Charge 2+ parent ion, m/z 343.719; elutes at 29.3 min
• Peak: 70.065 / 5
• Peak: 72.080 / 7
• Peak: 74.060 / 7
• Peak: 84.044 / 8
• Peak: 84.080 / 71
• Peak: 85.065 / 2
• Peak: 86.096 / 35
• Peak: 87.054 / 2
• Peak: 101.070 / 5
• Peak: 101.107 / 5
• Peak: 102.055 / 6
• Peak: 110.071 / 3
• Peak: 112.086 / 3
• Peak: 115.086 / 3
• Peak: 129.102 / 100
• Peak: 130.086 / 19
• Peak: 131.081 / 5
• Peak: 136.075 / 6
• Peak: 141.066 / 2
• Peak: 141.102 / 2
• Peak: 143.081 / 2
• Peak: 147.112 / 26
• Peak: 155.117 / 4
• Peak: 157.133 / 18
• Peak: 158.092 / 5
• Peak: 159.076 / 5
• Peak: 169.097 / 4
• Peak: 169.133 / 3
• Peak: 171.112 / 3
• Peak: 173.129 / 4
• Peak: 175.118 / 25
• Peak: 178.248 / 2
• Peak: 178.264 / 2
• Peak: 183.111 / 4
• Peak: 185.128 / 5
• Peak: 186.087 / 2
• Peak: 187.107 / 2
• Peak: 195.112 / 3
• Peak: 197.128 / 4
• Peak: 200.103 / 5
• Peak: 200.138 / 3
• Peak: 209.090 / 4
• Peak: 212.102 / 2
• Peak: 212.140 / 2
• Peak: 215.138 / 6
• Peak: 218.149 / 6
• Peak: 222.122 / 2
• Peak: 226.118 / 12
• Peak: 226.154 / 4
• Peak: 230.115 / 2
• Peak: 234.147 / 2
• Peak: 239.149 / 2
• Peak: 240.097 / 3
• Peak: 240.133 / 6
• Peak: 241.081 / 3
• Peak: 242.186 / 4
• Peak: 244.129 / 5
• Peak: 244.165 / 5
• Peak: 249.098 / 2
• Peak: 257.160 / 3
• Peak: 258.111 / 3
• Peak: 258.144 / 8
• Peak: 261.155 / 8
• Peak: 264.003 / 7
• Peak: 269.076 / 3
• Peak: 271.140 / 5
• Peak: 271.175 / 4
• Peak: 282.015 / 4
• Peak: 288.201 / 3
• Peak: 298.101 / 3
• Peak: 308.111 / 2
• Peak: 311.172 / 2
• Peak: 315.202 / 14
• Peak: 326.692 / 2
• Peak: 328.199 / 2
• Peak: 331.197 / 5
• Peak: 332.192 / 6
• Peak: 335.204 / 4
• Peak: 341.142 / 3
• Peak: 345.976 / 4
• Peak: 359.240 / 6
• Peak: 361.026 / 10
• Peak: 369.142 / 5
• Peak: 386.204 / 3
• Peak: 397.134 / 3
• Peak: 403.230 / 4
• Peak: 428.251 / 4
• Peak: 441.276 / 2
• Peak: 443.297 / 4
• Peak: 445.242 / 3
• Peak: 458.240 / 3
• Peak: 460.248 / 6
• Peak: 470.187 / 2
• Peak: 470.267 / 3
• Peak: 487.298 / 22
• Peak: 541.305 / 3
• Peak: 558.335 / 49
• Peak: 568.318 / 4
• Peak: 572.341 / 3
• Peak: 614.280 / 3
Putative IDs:
* KAAGLAR 99%
Theoretical neutral mass: 685.4235 Da | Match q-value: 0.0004 | Order not shown by the fragments: none
Explained peaks: {"y1": 175.118, "y3": 359.240, "y5": 487.298, "y6": 558.335, "b2": 200.138, "b3": 271.175, "b4": 328.199, "b5": 441.276, "y1-NH3": 158.092, "y5-NH3": 470.267, "y6-NH3": 541.305, "b2-NH3": 183.111, "b4-NH3": 311.172, "b5-H2O++": 212.140, "a1": 101.107, "precursor-NH3++": 335.204, "AAG internal": 200.103, "immonium K-NH3": 84.080, "immonium L/I": 86.096, "immonium R-NH3": 112.086}

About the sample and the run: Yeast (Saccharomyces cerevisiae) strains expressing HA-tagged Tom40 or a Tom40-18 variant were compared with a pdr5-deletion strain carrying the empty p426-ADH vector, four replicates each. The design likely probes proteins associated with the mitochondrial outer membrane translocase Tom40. Sample details: organism: Saccharomyces cerevisiae. The enzyme used for digestion was trypsin. Fragmentation | HCD.